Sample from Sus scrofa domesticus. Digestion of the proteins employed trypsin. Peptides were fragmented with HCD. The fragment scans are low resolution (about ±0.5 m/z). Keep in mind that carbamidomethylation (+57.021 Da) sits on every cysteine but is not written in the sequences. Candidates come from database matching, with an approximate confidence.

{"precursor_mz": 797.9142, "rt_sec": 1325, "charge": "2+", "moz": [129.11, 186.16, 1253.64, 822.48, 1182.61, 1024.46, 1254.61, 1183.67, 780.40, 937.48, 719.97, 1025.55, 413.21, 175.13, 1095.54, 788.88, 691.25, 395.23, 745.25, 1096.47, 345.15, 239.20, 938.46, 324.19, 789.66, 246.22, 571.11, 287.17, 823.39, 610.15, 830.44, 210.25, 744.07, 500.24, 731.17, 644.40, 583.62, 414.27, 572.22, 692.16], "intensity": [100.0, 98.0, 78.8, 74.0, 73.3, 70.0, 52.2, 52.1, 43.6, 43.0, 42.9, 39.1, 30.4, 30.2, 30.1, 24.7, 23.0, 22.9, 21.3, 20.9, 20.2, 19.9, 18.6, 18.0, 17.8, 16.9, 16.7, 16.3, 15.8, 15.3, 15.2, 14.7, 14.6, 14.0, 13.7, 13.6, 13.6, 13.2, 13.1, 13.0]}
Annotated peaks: 175.13 y1 +R; 246.22 y2 +A; 345.15 y3 +V; 822.48 y8; 937.48 y9 +D; 1024.46 y10 +S; 1095.54 y11 +A; 1182.61 y12 +S; 1253.64 y13 +A; 691.25 y14++ +K; 719.97 y15++ +G; 413.21 b5; 500.24 b6 +S; 830.44 b10; 324.19 b4-H2O; 395.23 b5-H2O; 129.11 a2; 186.16 a3; 788.88 parent-H2O++; 823.39 y8 isotope; 938.46 y9 isotope; 1025.55 y10 isotope; 1096.47 y11 isotope; 1183.67 y12 isotope; 1254.61 y13 isotope
Proposed peptide: GVGKASASDGSSFVVAR
Match confidence: very strong, 99%
Not ruled out: none close
Molecular formula: C67H111N21O24
Theoretical neutral mass: 1593.8111 Da
Precursor error: +1.7 ppm
Bond coverage: 12 of 16
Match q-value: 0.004